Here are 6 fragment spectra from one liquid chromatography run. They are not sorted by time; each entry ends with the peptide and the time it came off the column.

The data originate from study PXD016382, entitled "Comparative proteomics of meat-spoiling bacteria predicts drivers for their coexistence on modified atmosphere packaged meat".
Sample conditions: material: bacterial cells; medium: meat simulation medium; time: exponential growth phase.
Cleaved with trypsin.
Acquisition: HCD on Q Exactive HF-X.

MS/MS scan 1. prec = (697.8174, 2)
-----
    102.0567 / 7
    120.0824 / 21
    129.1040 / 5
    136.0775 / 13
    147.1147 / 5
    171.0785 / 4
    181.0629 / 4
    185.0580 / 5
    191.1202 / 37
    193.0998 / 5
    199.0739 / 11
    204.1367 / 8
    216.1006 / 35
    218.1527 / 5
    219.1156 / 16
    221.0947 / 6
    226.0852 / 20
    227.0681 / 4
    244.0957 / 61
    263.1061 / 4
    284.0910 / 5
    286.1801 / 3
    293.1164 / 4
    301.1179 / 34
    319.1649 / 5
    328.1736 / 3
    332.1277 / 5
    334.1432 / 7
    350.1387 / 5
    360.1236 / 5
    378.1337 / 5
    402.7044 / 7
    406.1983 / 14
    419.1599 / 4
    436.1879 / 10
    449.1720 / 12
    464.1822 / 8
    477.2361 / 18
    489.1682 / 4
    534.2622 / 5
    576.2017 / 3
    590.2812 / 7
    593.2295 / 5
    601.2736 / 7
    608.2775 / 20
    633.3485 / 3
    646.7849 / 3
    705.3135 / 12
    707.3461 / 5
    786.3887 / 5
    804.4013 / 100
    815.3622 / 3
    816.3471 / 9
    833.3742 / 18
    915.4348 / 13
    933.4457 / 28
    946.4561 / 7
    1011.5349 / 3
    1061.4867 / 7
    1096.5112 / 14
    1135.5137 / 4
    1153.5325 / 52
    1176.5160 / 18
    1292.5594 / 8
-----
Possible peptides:
  AFDDIQN[+0.9840]NEEAK (confidence 95%)
Fragment annotation:
147.1147	y1
218.1527	y2
590.2812	y5
705.3135	y6
833.3742	y7
946.4561	y8
1061.4867	y9
1176.5160	y10
219.1156	b2
334.1432	b3
449.1720	b4
129.1040	y1-H2O
815.3622	y7-H2O
816.3471	y7-NH3
191.1202	a2
378.1337	internal FDD
102.0567	Imm-E
120.0824	Imm-F
Recorded at 35.3 min

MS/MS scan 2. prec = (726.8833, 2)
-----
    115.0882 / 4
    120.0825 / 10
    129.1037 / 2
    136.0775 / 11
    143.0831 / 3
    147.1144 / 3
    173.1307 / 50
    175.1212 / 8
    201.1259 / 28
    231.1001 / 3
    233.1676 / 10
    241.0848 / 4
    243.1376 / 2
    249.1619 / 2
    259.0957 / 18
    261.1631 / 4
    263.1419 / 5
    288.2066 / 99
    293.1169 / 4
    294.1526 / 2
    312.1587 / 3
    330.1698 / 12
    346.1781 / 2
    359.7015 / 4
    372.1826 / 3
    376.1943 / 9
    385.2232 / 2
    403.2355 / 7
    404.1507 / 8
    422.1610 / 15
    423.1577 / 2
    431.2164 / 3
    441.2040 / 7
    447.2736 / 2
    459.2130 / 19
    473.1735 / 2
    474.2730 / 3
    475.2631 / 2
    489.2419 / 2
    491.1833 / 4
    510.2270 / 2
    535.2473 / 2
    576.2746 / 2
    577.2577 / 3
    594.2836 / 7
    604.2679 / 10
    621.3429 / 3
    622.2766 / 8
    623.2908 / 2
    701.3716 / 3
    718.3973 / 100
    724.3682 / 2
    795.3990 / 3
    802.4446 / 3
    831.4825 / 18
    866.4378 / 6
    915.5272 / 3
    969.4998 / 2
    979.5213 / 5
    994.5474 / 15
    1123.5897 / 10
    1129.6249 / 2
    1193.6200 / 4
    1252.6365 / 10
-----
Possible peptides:
  SIEEYIPFAN[+0.9840]LR (confidence 99%)
Fragment annotation:
175.1212	y1
288.2066	y2
403.2355	y3
474.2730	y4
621.3429	y5
718.3973	y6
359.7015	y6++
831.4825	y7
994.5474	y8
1123.5897	y9
1252.6365	y10
201.1259	b2
330.1698	b3
459.2130	b4
622.2766	b5
385.2232	y3-H2O
701.3716	y6-NH3
312.1587	b3-H2O
441.2040	b4-H2O
604.2679	b5-H2O
173.1307	a2
431.2164	a4
594.2836	a5
231.1001	internal EE-CO
241.0848	internal EE-H2O
243.1376	internal IE
259.0957	internal EE
293.1169	internal EY
372.1826	internal IEE
404.1507	internal EEY-H2O
422.1610	internal EEY
535.2473	internal IEEY
120.0825	Imm-F
136.0775	Imm-Y
Recorded at 58.7 min

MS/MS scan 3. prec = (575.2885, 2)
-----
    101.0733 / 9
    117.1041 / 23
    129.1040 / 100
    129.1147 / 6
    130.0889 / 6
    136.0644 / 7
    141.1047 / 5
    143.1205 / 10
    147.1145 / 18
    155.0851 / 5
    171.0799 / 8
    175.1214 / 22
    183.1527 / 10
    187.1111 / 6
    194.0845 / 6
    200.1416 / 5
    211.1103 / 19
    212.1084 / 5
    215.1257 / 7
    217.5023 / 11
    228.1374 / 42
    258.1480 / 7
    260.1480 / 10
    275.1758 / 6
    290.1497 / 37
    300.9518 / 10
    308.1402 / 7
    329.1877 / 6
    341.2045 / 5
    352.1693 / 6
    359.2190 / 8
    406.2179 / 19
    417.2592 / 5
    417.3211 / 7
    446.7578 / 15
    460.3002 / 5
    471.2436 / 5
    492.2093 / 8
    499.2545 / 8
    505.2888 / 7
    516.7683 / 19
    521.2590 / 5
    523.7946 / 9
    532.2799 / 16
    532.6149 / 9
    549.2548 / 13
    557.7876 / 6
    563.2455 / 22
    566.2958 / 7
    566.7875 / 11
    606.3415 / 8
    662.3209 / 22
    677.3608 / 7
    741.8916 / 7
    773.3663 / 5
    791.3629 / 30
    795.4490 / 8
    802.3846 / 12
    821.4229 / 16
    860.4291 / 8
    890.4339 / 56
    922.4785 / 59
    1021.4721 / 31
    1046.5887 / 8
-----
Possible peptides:
  KMVEVASDDR (confidence 99%)
Fragment annotation:
175.1214	y1
290.1497	y2
492.2093	y4
563.2455	y5
662.3209	y6
791.3629	y7
890.4339	y8
1021.4721	y9
260.1480	b2
359.2190	b3
860.4291	b8
341.2045	b3-H2O
258.1480	internal VAS
129.1147	Imm-R
Recorded at 26.7 min

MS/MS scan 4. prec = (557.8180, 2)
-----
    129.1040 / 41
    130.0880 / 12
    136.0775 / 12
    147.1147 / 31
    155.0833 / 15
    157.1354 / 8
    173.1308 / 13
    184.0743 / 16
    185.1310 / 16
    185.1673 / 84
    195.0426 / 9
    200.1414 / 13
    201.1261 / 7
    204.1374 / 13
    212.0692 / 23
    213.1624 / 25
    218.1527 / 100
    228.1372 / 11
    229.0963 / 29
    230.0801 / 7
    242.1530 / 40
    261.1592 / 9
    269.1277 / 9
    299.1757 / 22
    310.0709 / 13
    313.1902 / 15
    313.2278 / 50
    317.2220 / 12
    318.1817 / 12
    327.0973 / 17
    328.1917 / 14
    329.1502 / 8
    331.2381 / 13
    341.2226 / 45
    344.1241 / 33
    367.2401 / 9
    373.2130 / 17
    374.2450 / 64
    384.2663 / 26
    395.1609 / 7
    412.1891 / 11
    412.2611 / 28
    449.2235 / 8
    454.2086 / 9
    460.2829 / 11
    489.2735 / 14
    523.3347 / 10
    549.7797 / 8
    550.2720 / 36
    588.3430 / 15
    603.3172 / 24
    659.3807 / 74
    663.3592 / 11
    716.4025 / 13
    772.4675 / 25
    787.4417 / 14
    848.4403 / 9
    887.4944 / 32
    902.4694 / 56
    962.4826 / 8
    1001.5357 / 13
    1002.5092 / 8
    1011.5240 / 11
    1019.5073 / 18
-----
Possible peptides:
  IVDAINN[+0.9840]NIK (confidence 95%)
Fragment annotation:
147.1147	y1
374.2450	y3
489.2735	y4
603.3172	y5
716.4025	y6
787.4417	y7
902.4694	y8
1001.5357	y9
213.1624	b2
328.1917	b3
129.1040	y1-H2O
130.0880	y1-NH3
185.1673	a2
299.1757	internal AIN
344.1241	internal NN[+0.9840]N
Recorded at 37.7 min

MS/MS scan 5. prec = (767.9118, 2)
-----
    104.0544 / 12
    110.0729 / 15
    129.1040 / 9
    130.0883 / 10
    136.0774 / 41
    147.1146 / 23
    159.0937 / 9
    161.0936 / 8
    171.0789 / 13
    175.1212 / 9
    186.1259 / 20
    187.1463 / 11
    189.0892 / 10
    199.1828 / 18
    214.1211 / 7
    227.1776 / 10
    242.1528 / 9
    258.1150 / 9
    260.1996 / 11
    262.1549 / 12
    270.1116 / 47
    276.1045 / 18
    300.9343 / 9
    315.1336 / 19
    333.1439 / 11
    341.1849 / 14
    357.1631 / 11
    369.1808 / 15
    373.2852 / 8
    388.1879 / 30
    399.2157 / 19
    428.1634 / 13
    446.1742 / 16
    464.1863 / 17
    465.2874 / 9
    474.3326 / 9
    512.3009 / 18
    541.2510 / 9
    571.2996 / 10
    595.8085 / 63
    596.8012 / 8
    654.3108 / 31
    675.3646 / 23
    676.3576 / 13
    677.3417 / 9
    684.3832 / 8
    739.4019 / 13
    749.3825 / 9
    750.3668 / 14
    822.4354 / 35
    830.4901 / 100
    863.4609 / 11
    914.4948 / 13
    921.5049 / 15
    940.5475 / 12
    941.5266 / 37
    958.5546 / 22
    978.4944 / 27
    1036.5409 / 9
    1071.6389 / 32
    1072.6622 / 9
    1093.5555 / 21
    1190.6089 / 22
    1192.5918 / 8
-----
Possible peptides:
  STSGMIQPMQTLIK (confidence 99%)
Fragment annotation:
147.1146	y1
260.1996	y2
373.2852	y3
474.3326	y4
830.4901	y7
958.5546	y8
1071.6389	y9
189.0892	b2
333.1439	b4
464.1863	b5
129.1040	y1-H2O
130.0883	y1-NH3
940.5475	y8-H2O
941.5266	y8-NH3
171.0789	b2-H2O
315.1336	b4-H2O
446.1742	b5-H2O
161.0936	a2
276.1045	internal SGM
357.1631	internal QPM
571.2996	internal PMQTL
684.3832	internal PMQTLI
104.0544	Imm-M
Recorded at 52.5 min

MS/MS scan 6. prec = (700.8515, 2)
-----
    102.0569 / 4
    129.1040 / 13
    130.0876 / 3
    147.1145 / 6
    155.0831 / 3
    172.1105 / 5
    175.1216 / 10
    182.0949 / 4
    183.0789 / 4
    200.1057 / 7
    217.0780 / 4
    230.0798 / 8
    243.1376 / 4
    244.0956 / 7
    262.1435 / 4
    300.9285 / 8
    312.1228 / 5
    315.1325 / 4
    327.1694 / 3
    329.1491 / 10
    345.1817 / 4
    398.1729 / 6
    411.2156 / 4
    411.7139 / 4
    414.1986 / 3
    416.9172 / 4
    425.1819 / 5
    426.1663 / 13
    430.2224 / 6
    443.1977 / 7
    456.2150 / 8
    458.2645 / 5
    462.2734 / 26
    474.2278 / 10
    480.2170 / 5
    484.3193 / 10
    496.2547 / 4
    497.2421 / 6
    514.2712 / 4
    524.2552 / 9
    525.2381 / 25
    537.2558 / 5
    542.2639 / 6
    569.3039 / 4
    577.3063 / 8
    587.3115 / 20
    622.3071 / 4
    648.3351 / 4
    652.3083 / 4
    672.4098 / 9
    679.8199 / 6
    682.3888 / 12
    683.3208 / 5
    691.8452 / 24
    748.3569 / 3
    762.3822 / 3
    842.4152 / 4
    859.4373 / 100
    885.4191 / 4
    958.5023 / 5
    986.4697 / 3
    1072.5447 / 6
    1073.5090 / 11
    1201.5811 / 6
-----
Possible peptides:
  QAENVPNAN[+0.9840]SVTR (confidence 99%)
Fragment annotation:
175.1216	y1
462.2734	y4
577.3063	y5
648.3351	y6
762.3822	y7
859.4373	y8
430.2224	y8++
958.5023	y9
1072.5447	y10
1201.5811	y11
200.1057	b2
329.1491	b3
443.1977	b4
542.2639	b5
842.4152	y8-NH3
182.0949	b2-H2O
183.0789	b2-NH3
312.1228	b3-NH3
425.1819	b4-H2O
426.1663	b4-NH3
524.2552	b5-H2O
525.2381	b5-NH3
172.1105	a2
514.2712	a5
691.8452	prec-H2O++
244.0956	internal EN
315.1325	internal AEN
398.1729	internal PNAN[+0.9840]
102.0569	Imm-E
Recorded at 28.8 min